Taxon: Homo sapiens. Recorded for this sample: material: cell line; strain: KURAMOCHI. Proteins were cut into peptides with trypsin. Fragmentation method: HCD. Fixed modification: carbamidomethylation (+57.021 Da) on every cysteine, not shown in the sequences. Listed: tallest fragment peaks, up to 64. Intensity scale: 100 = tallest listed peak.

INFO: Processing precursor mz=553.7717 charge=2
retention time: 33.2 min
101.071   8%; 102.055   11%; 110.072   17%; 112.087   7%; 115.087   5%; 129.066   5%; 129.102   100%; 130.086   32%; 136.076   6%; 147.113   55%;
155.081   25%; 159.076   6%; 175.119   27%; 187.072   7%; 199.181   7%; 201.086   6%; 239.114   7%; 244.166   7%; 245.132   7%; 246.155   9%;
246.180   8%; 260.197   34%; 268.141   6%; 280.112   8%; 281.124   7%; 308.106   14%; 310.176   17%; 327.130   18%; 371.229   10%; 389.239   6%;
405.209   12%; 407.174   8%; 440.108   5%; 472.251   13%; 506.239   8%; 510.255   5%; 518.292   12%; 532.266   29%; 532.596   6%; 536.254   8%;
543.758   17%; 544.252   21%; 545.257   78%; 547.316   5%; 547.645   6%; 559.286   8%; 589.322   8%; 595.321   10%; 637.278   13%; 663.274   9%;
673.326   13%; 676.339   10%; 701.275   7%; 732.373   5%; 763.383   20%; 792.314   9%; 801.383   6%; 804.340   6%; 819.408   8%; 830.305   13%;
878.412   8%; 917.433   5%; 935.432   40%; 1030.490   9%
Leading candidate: [Carbamyl]-KGDSSAEELK
Estimated confidence: 0.99
Modified residues: carbamylation on the N-terminus
Theoretical neutral mass: 1105.5251 Da
Precursor error: +3.4 ppm
Share of listed intensity explained: 46%
Backbone bonds with an ion: 7 of 9
From protein: Large ribosomal subunit protein eL13 (RPL13, P26373)
Residues: 136-145
Marked peaks:
101.071   8% "unassigned"; 102.055   11% "Imm-E"; 110.072   17% "unassigned"; 112.087   7% "unassigned"; 115.087   5% "unassigned"; 129.066   5% "unassigned"; 129.102   100% "y1-H2O"; 130.086   32% "y1-NH3"; 136.076   6% "unassigned"; 147.113   55% "y1";
155.081   25% "unassigned"; 159.076   6% "unassigned"; 175.119   27% "unassigned"; 187.072   7% "unassigned"; 199.181   7% "unassigned"; 201.086   6% "unassigned"; 239.114   7% "unassigned"; 244.166   7% "unassigned"; 245.132   7% "unassigned"; 246.155   9% "unassigned";
246.180   8% "unassigned"; 260.197   34% "y2"; 268.141   6% "unassigned"; 280.112   8% "unassigned"; 281.124   7% "unassigned"; 308.106   14% "unassigned"; 310.176   17% "unassigned"; 327.130   18% "b3-NH3"; 371.229   10% "y3-H2O"; 389.239   6% "y3";
405.209   12% "unassigned"; 407.174   8% "unassigned"; 440.108   5% "unassigned"; 472.251   13% "unassigned"; 506.239   8% "unassigned"; 510.255   5% "unassigned"; 518.292   12% "unassigned"; 532.266   29% "unassigned"; 532.596   6% "unassigned"; 536.254   8% "unassigned";
543.758   17% "unassigned"; 544.252   21% "unassigned"; 545.257   78% "prec-NH3^2"; 547.316   5% "unassigned"; 547.645   6% "unassigned"; 559.286   8% "unassigned"; 589.322   8% "y5"; 595.321   10% "unassigned"; 637.278   13% "unassigned"; 663.274   9% "unassigned";
673.326   13% "unassigned"; 676.339   10% "unassigned"; 701.275   7% "b7-NH3"; 732.373   5% "unassigned"; 763.383   20% "y7"; 792.314   9% "unassigned"; 801.383   6% "unassigned"; 804.340   6% "unassigned"; 819.408   8% "unassigned"; 830.305   13% "unassigned";
878.412   8% "y8"; 917.433   5% "unassigned"; 935.432   40% "y9"; 1030.490   9% "unassigned"